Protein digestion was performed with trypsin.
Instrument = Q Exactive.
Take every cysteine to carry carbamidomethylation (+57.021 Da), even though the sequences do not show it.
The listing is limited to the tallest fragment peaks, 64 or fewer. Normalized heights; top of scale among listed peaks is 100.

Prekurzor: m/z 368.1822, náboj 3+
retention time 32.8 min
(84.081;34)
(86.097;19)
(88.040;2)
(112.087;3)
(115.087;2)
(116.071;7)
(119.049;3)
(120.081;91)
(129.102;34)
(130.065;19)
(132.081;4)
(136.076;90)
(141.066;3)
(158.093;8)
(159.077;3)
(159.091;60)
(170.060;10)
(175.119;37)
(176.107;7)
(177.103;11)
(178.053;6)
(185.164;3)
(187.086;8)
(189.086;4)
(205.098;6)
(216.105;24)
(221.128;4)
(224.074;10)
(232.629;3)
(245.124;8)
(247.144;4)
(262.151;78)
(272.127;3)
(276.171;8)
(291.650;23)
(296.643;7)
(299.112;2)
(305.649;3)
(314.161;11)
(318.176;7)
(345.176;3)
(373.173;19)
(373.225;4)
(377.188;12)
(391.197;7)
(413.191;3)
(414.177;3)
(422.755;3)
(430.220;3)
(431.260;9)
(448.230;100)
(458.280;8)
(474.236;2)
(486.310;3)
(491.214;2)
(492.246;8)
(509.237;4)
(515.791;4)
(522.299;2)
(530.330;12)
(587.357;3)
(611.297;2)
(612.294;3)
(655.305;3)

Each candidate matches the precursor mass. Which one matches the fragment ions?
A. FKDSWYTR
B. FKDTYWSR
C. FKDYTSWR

The peptide is FKDTYWSR (B). Matched b and y ions stand at 3 for A, 8 for B and 5 for C.

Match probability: 98%
Ions assigned:
y1	175.119
y2	262.151
y3	448.230
y4	611.297
b2	276.171
b3	391.197
b4	492.246
b5	655.305
y1-NH3	158.093
y2-NH3	245.124
y3-H2O	430.220
y3-NH3++	216.105
b4-H2O	474.236
int. KDT	345.176
Imm-K-NH3	84.081
Imm-D	88.040
Imm-R-NH3	112.087
Imm-F	120.081
Imm-Y	136.076
Imm-W	159.091